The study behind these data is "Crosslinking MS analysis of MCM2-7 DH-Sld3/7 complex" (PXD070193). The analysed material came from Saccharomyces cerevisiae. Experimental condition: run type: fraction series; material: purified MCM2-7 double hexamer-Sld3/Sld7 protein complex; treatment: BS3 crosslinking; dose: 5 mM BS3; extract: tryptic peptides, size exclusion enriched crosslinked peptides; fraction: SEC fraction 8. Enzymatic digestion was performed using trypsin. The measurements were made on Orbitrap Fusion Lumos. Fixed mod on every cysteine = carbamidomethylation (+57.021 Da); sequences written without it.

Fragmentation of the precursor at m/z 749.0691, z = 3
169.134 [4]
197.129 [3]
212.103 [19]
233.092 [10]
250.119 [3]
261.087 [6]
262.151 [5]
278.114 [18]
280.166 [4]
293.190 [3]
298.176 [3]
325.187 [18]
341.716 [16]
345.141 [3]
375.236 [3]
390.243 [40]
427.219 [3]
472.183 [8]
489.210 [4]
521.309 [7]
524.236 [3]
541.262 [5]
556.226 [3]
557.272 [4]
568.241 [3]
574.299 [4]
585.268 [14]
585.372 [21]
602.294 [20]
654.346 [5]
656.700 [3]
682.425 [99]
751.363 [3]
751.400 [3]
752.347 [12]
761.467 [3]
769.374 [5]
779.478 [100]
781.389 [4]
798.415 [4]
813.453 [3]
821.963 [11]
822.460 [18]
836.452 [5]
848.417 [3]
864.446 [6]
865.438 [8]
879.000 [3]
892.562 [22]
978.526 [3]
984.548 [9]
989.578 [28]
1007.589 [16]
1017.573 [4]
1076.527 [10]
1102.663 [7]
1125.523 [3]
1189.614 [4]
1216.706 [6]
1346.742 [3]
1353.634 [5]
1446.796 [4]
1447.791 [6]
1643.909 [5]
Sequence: YNPNLPVTEN(-nh3)IDLPPPLLSR (leaning, 70%); else none of these (doubtful, 30%)
Measured neutral mass: 2244.185 Da
Explained peaks:
y7: 779.478
y6: 682.425
y7++: 390.243
y9-H2O: 989.578
y8: 892.562
y5: 585.372
b5: 602.294
int(NP): 212.103
y15++: 822.460
int(PNL): 325.187
b2: 278.114
y6++: 341.716
y9: 1007.589
b5-NH3: 585.268
y18++: 984.548
b4-NH3: 472.183
int(PNLPV): 521.309
y10-H2O: 1102.663
b2-NH3: 261.087
y13: 1447.791
y2: 262.151
y15: 1643.909
b12: 1353.634
b7-NH3: 781.389
a5: 574.299
int(PV-CO): 169.134
b4: 489.210
b7: 798.415
int(PVT-H2O): 280.166
int(PVTE): 427.219
int(PVT): 298.176
b10: 1125.523
a2: 250.119
y5++: 293.190
y15-H2O++: 813.453
int(PV): 197.129
y16++: 879.000
y12: 1346.742
y18+++: 656.700
y3: 375.236
y7-H2O: 761.467
int(PVTEN(-nh3)): 524.236